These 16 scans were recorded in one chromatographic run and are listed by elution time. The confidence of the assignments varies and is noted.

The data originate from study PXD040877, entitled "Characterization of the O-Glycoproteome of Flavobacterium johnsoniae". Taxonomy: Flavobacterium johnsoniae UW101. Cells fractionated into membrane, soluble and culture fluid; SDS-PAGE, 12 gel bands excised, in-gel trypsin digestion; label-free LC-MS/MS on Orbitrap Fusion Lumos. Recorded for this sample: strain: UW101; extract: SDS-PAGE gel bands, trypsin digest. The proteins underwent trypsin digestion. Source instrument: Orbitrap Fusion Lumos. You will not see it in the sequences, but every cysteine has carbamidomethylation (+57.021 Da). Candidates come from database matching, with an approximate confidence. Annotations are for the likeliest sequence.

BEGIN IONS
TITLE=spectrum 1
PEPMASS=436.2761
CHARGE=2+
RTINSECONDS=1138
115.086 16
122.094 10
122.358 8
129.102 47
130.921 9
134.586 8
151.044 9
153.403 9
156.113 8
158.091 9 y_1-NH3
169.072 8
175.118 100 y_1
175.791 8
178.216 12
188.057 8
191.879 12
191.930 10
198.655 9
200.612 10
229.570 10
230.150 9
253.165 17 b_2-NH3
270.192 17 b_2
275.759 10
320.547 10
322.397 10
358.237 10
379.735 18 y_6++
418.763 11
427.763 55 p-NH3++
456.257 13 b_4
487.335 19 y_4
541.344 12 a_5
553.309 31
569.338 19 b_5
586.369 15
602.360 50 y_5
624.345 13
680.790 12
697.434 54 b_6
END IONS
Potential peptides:
1. LRDALKR 0.99
Precursor mass error: -2.6 ppm | Explained intensity: 53% | Cleavages seen: 6 of 6 | Source protein: Hypothetical lipoprotein (Fjoh_4967, A5FA05) | Protein's organism: Flavobacterium johnsoniae | Stretches of unproven order: none

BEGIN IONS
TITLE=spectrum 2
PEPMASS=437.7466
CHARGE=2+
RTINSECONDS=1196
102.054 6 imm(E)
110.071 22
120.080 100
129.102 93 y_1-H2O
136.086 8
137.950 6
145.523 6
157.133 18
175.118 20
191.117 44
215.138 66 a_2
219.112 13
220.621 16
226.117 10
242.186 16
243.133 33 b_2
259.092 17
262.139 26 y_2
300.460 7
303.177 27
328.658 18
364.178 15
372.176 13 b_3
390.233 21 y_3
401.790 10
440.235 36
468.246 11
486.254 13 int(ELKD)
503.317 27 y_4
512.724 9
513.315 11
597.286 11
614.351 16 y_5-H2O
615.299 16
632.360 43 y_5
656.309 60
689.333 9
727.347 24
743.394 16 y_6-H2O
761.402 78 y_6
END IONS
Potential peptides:
1. IEELKDK 0.99
Precursor mass error: -2.4 ppm | Explained intensity: 45% | Cleavages seen: 5 of 6 | Source protein: TonB family protein (Fjoh_0490, A5FMP1) | Protein's organism: Flavobacterium johnsoniae | Stretches of unproven order: D6-K7

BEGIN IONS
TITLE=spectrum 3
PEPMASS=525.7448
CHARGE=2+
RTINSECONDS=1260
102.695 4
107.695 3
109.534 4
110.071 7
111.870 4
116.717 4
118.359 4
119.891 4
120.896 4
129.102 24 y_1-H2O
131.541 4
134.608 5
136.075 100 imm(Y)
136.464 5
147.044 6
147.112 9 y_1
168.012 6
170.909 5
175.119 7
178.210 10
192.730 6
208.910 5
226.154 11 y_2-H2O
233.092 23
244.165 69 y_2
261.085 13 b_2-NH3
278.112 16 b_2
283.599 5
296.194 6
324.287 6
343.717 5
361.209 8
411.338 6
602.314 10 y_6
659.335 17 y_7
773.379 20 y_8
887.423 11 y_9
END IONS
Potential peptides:
1. YNNGSDGVPK 0.99
Precursor mass error: -2.6 ppm | Explained intensity: 66% | Cleavages seen: 6 of 9 | Source protein: Catalase-peroxidase (katG, A5FD11) | Protein's organism: Flavobacterium johnsoniae | Stretches of unproven order: S5-V8

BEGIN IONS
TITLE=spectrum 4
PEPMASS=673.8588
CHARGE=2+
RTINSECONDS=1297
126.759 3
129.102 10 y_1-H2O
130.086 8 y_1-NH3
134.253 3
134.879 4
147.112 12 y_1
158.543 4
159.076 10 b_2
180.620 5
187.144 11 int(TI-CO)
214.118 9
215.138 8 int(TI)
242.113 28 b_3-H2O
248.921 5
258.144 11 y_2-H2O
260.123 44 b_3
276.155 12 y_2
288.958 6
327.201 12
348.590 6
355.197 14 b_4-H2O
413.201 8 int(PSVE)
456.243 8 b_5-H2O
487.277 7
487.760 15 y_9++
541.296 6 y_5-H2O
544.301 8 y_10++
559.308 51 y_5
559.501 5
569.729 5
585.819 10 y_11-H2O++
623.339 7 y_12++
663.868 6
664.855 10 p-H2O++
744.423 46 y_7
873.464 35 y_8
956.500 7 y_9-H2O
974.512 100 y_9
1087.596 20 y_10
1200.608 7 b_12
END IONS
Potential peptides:
1. TGTITEGKPSVEK 0.99
Precursor mass error: -4.4 ppm | Explained intensity: 86% | Cleavages seen: 9 of 12 | Source protein: Heavy metal translocating P-type ATPase (Fjoh_3074, A5FFC0) | Protein's organism: Flavobacterium johnsoniae | Stretches of unproven order: G7-K8, P9-V11

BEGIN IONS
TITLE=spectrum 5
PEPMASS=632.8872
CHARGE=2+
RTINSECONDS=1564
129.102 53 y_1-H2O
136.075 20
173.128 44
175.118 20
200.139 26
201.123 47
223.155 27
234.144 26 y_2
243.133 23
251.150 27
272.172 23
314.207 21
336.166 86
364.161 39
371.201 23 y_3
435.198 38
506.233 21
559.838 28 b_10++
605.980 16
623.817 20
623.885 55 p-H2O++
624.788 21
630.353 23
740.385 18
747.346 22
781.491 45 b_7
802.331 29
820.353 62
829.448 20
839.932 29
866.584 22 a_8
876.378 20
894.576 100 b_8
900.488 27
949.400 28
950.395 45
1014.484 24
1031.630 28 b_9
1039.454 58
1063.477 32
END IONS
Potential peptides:
1. LLRGEIVLHSK 0.90
Precursor mass error: -5.1 ppm | Explained intensity: 28% | Cleavages seen: 4 of 10 | Source protein: histidine kinase (Fjoh_3354, A5FEK4) | Protein's organism: Flavobacterium johnsoniae | Stretches of unproven order: L1-V7

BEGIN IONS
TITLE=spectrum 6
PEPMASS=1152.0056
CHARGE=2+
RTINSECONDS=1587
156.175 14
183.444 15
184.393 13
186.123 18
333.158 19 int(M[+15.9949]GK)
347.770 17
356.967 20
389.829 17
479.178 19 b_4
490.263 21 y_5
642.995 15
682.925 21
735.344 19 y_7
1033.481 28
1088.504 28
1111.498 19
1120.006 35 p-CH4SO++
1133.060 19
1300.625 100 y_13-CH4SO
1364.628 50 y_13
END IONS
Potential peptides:
1. DTFDQM[+15.9949]GKPAVSM[+15.9949]QMNSQGAK 0.55
2. something else 0.45

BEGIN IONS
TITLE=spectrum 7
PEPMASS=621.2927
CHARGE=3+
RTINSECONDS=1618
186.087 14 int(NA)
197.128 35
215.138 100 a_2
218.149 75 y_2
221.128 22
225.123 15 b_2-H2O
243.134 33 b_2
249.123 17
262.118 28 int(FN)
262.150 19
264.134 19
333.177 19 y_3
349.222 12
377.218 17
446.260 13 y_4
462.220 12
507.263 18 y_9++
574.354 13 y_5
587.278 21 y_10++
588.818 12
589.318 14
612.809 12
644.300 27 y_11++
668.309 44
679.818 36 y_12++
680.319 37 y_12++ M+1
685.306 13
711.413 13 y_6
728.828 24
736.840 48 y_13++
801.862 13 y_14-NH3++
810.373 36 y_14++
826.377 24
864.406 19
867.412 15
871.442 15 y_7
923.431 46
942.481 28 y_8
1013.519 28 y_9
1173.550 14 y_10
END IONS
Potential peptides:
1. ELFNANCAACHKLDAK 0.99
Precursor mass error: -2.6 ppm | Explained intensity: 63% | Cleavages seen: 13 of 15 | Source protein: Cytochrome c, class I (Fjoh_1634, A5FJF1) | Protein's organism: Flavobacterium johnsoniae | Stretches of unproven order: E1-L2, A15-K16

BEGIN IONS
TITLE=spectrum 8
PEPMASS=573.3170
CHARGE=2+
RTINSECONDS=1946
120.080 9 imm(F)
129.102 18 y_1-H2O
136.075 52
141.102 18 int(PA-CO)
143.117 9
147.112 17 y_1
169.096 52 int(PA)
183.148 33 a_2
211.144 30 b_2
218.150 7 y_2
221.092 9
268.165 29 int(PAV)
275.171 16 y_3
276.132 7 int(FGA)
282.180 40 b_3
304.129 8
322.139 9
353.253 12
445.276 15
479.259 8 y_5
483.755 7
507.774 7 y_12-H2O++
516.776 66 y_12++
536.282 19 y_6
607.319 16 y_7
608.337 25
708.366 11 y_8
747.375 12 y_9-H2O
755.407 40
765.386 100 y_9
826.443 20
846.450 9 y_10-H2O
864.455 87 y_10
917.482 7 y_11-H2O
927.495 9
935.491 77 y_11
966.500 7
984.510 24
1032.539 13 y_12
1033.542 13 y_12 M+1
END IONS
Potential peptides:
1. LPAVGTAGGFGAK 0.99
Precursor mass error: -4.0 ppm | Explained intensity: 75% | Cleavages seen: 11 of 12 | Source protein: prolyl oligopeptidase (Fjoh_1313, A5FKD2) | Protein's organism: Flavobacterium johnsoniae | Stretches of unproven order: G9-F10

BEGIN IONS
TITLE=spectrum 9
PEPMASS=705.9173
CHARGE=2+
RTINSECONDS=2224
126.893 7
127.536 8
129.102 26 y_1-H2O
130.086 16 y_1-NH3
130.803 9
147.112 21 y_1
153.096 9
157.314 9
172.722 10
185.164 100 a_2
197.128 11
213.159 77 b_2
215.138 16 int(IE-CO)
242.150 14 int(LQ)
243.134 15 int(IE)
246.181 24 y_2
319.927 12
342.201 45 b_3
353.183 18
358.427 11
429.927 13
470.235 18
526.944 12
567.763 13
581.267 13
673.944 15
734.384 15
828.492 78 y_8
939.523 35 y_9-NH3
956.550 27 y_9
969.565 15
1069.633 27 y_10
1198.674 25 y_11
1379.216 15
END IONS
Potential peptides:
1. VIELQGGQNIIVK 0.99
Precursor mass error: -3.0 ppm | Explained intensity: 70% | Cleavages seen: 6 of 12 | Source protein: Protein BatD (Fjoh_0718, A5FM10) | Protein's organism: Flavobacterium johnsoniae | Stretches of unproven order: V1-I2, G6-I11

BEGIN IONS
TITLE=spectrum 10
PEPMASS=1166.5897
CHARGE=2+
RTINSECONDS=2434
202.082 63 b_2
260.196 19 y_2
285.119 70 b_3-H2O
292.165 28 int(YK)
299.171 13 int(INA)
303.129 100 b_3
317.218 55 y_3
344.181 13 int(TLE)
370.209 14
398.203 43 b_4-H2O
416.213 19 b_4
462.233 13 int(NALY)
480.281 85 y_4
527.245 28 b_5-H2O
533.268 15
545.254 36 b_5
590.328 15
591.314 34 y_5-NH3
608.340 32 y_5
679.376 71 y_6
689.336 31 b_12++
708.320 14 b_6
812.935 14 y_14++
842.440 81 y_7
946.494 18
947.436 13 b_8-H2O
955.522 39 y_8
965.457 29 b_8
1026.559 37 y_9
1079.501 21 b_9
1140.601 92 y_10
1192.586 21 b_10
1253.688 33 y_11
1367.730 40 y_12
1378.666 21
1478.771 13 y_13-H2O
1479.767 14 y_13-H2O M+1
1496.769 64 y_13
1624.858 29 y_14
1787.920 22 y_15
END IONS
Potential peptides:
1. SNTLEYKENINALYAQYGLK 0.99
Precursor mass error: -4.2 ppm | Explained intensity: 94% | Cleavages seen: 17 of 19 | Source protein: TonB-dependent receptor (Fjoh_4785, A5FAJ0) | Protein's organism: Flavobacterium johnsoniae | Stretches of unproven order: S1-N2, L19-K20

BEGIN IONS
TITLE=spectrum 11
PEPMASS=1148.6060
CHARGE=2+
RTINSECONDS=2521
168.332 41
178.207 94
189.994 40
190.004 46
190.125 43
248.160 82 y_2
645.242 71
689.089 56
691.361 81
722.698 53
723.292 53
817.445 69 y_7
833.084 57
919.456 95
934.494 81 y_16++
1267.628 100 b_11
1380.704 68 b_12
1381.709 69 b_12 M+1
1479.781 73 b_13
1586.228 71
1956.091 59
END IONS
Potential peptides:
1. SLLDQRPDEVNIVENNIVTK 0.90
Precursor mass error: -4.2 ppm | Explained intensity: 39% | Cleavages seen: 5 of 19 | Source protein: P-type Zn(2+) transporter (Fjoh_3344, A5FEL0) | Protein's organism: Flavobacterium johnsoniae | Stretches of unproven order: S1-D4, Q5-N11, E14-V18, T19-K20

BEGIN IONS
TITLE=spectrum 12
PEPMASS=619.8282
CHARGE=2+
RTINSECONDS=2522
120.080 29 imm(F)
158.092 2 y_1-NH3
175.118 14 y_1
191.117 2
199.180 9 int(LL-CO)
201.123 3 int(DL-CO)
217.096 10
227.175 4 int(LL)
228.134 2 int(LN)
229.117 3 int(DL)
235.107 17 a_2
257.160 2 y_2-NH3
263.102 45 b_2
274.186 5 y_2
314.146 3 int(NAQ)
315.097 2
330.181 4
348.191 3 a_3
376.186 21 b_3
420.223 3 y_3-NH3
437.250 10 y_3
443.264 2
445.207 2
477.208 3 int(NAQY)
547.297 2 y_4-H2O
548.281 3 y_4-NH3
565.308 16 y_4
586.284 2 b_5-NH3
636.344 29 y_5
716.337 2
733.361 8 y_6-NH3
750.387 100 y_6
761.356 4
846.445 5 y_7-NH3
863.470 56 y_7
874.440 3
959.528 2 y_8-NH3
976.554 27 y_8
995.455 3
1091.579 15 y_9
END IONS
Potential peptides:
1. FDLLNAQYVR 0.99
Precursor mass error: -3.0 ppm | Explained intensity: 93% | Cleavages seen: 9 of 9 | Source protein: Surface antigen (D15) (Fjoh_1464, A5FJW8) | Protein's organism: Flavobacterium johnsoniae | Stretches of unproven order: none

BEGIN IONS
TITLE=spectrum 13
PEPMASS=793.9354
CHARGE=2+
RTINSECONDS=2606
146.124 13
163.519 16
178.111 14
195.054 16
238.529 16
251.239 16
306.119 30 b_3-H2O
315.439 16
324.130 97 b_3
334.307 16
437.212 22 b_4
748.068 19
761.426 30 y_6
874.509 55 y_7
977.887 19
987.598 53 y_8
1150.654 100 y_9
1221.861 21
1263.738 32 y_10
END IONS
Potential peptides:
1. EGHLYILQTPLFR 0.90
Precursor mass error: -3.4 ppm | Explained intensity: 70% | Cleavages seen: 5 of 12 | Source protein: DNA topoisomerase (ATP-hydrolyzing) (Fjoh_2473, A5FH12) | Protein's organism: Flavobacterium johnsoniae | Stretches of unproven order: E1-H3, Q8-R13

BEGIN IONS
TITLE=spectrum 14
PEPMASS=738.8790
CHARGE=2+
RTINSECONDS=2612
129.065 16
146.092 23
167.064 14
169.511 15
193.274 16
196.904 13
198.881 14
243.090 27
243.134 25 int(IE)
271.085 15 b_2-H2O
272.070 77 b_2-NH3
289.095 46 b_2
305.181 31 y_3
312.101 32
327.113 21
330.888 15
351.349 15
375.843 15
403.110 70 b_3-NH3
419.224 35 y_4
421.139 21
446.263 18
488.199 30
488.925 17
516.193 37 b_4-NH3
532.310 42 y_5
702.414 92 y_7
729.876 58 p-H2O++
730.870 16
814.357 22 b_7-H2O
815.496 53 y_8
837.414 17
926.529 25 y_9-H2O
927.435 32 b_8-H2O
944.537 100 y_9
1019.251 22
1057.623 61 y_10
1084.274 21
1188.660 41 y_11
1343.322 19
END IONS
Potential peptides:
1. QCMIELGILNSAK 0.99
Precursor mass error: -2.8 ppm | Explained intensity: 67% | Cleavages seen: 8 of 12 | Source protein: Cystathionine gamma-synthase (Fjoh_2131, A5FI08) | Protein's organism: Flavobacterium johnsoniae | Stretches of unproven order: Q1-C2, G7-I8, S11-K13

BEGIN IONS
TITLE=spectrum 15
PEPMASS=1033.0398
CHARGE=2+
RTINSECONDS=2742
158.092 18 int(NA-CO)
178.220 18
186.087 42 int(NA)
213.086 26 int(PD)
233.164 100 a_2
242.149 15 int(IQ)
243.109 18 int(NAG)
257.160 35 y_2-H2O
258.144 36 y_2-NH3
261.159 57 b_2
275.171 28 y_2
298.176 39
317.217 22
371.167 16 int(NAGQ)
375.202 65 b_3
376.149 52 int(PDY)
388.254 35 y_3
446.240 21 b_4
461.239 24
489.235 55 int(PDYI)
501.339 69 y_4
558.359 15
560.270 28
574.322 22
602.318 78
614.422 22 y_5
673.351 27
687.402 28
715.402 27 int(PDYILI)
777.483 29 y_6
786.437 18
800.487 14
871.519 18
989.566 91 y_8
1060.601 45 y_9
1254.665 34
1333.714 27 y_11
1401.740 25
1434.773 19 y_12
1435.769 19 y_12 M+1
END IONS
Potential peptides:
1. FINAGQTCIAPDYILIQK 0.99
Precursor mass error: -3.1 ppm | Explained intensity: 70% | Cleavages seen: 12 of 17 | Source protein: Aldehyde dehydrogenase (Fjoh_4713, A5FAQ7) | Protein's organism: Flavobacterium johnsoniae | Stretches of unproven order: F1-I2, G5-Q6, C8-I9, P11-D12, Q17-K18
Probably mixed in: TTIASQFGM[+15.9949]NEALEQLGIK, 2+, precursor 1034.02. Ions: y_3 317.217, y_5 558.359, b_6 602.318, y_6 687.402, y_7 800.487, y_8 871.519

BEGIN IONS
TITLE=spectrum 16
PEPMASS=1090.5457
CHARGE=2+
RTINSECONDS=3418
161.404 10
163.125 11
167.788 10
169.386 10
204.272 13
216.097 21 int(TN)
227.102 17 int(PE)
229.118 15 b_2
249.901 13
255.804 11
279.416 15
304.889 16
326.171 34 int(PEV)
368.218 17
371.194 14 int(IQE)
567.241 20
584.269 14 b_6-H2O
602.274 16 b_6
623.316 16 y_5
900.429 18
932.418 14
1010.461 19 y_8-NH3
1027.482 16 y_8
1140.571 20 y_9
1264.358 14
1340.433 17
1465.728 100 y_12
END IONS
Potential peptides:
1. IDASTNIPEVIQEFSNQFK 0.90
Precursor mass error: -1.3 ppm | Explained intensity: 59% | Cleavages seen: 6 of 18 | Source protein: Anthranilate synthase component 1 (Fjoh_4890, A5FA83) | Protein's organism: Flavobacterium johnsoniae | Stretches of unproven order: I1-D2, A3-N6, P8-V10, Q12-F14, S15-K19